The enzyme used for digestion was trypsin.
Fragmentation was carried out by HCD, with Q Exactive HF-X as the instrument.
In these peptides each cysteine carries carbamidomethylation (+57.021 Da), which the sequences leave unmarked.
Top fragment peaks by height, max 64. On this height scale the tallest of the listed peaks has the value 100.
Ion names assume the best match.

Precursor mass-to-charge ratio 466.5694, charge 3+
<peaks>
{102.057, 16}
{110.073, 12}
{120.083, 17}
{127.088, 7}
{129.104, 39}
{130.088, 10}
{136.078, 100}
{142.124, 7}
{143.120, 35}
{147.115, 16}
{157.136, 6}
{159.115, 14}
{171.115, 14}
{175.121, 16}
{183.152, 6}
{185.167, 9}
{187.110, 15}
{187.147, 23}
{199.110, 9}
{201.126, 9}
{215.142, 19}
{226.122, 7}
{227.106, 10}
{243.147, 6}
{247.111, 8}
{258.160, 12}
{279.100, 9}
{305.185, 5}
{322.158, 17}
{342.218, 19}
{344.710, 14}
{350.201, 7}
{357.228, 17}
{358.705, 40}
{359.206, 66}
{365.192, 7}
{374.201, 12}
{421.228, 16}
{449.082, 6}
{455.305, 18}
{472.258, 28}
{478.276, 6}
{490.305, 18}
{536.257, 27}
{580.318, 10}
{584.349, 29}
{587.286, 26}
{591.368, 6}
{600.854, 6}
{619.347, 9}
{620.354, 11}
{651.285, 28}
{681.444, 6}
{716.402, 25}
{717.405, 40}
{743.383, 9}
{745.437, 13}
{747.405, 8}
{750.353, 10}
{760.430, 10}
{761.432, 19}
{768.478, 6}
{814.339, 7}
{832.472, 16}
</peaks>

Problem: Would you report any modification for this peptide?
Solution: Yes, as follows: oxidation on M10.

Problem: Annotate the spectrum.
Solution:
  102.057 imm(E)
  136.078 imm(Y)
  175.121 y1+
  226.122 b2-NH3+
  243.147 b2+
  258.160 y2-CH4SO+
  322.158 y2+
  342.218 b3+
  357.228 y3-CH4SO+
  421.228 y3+
  455.305 b4+
  472.258 y4-CH4SO+
  536.257 y4+
  584.349 b5+
  587.286 y5-CH4SO+
  651.285 y5+
  747.405 b6+
  750.353 y6-CH4SO+
  814.339 y6+

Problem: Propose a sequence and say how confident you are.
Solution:
* KNVLEYDDVM[Oxidation]R (firm)

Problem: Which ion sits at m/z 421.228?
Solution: For m/z 421.228, the assignment is y3+: the last 3 residues (VMR), charge 1+.